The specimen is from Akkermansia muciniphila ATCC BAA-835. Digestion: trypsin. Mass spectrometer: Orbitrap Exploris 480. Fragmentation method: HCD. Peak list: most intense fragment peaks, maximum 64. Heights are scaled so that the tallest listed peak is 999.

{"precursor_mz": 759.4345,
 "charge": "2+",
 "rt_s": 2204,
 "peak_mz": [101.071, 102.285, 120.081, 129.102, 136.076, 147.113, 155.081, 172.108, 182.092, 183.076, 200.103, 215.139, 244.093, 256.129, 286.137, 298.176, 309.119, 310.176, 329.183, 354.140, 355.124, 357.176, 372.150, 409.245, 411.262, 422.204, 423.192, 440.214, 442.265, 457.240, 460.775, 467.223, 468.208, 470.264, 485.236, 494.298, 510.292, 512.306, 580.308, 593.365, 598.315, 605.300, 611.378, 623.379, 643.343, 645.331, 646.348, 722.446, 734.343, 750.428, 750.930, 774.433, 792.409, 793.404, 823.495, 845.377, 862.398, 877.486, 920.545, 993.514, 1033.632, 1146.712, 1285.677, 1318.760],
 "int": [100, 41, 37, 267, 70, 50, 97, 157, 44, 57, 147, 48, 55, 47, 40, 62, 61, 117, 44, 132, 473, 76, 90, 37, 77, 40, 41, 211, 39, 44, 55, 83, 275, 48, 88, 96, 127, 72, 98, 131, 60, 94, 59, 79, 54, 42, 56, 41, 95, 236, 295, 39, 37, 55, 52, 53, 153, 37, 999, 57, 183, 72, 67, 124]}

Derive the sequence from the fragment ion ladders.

Taking the precursor at m/z 759.4345 with its charge of 2+, we get a neutral mass of 1516.854 Da.

We read the y series from the C-terminus, starting from water plus a proton (19.018):
y1 147.113: +128.095 = K
y2 310.176: +163.063 = Y
y3 409.245: +99.069 = V
y4 510.292: +101.047 = T
y5 623.379: +113.087 = L/I
y6 722.446: +99.067 = V
y7 823.495: +101.049 = T
y8 920.545: +97.050 = P
y9 1033.632: +113.087 = L/I
y10 1146.712: +113.080 = L/I
y12 1318.760: +172.048 = a gap consistent with D + G
Subtract the last y ion from the whole peptide (MH+): 199.10 = a gap consistent with A + Q

b ladder (N-terminus first), start = proton (1.007):
b2 200.103: +199.096 = a gap consistent with A + Q
b4 372.150: +172.047 = a gap consistent with D + G
b5 485.236: +113.086 = L/I
b6 598.315: +113.079 = L/I

That gives [199.096][172.047]LLPTVLTVYK; these steps do not settle the rest. L is written for L/I.

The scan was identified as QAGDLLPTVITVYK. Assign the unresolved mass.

The gap of 199.096 is QA, calculated 199.096.
The gap of 172.047 is GD, calculated 172.048.
The whole peptide comes to 1516.850 Da, against 1516.854 measured.

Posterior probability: 99%
Peak annotations: 101.071: a1, 129.102: y1-18, 136.076: imm Y, 147.113: y1, 172.108: a2, 182.092: b2-18, 183.076: b2-17, 200.103: b2, 215.139: internal IT, 244.093: internal AGD, 286.137: internal GDL, 298.176: internal PTV, 310.176: y2, 354.140: b4-18, 355.124: b4-17, 357.176: internal AGDL, 372.150: b4, 409.245: y3, 411.262: internal LPTV, 457.240: a5, 460.775: y8^2, 467.223: b5-18, 468.208: b5-17, 485.236: b5, 510.292: y4, 512.306: internal PTVIT, 580.308: b6-18, 598.315: b6, 611.378: internal PTVITV, 623.379: y5, 722.446: y6, 750.428: prec-18^2, 750.930: prec-18^2 M+1, 823.495: y7, 877.486: b9-18, 920.545: y8, 1033.632: y9, 1146.712: y10, 1318.760: y12